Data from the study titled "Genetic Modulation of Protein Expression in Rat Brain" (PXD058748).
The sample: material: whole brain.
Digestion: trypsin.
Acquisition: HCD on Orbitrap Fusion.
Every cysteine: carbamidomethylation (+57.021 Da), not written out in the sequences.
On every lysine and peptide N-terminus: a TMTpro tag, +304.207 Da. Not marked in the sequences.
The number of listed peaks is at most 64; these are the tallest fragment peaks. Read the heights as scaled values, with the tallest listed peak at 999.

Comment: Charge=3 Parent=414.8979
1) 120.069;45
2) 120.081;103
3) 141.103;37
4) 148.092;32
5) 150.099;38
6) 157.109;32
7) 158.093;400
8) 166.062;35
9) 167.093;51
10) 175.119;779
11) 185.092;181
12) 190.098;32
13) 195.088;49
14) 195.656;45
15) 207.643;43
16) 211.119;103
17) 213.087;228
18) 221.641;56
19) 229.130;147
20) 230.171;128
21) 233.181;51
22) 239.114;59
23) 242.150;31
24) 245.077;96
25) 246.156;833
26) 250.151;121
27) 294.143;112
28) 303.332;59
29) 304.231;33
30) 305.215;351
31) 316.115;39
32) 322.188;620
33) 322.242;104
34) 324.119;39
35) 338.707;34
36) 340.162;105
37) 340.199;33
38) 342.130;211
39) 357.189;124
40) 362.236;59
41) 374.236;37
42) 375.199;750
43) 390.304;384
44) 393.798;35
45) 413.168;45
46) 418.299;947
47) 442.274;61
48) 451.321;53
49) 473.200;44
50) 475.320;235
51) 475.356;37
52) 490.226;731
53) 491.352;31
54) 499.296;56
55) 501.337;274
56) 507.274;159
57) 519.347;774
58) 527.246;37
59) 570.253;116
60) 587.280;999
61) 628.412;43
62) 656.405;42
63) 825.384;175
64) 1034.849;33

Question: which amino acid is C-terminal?
R (arginine).

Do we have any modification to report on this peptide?
None to report.

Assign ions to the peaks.
| m/z | ion |
|---|---|
| 157.109 | y(1)-H2O |
| 158.093 | y(1)-NH3 |
| 175.119 | y(1) |
| 185.092 | int. PD-CO |
| 211.119 | int. TH-CO |
| 213.087 | int. PD |
| 229.130 | y(2)-NH3 |
| 239.114 | int. TH |
| 245.077 | int. DE |
| 246.156 | y(2) |
| 294.143 | y(5)^2+ |
| 305.215 | cleaved tag |
| 316.115 | int. DEA |
| 324.119 | int. PDE-H2O |
| 342.130 | int. PDE |
| 357.189 | y(3)-H2O |
| 375.199 | y(3) |
| 390.304 | a(1) |
| 413.168 | int. PDEA |
| 418.299 | b(1) |
| 473.200 | y(4)-NH3 |
| 490.226 | y(4) |
| 491.352 | a(2) |
| 501.337 | b(2)-H2O |
| 519.347 | b(2) |
| 570.253 | y(5)-NH3 |
| 587.280 | y(5) |
| 628.412 | a(3) |
| 656.405 | b(3) |
| 825.384 | y(7) |

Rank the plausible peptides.
1) ITHPDEAR (near certain, 99%)

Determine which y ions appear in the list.
y1, y2, y3, y4, y5 and y7.

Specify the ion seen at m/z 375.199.
Ion: y(3). m/z: 375.199. Corresponds to the last 3 residues (EAR), charge 1+.

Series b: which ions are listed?
b1, b2 and b3.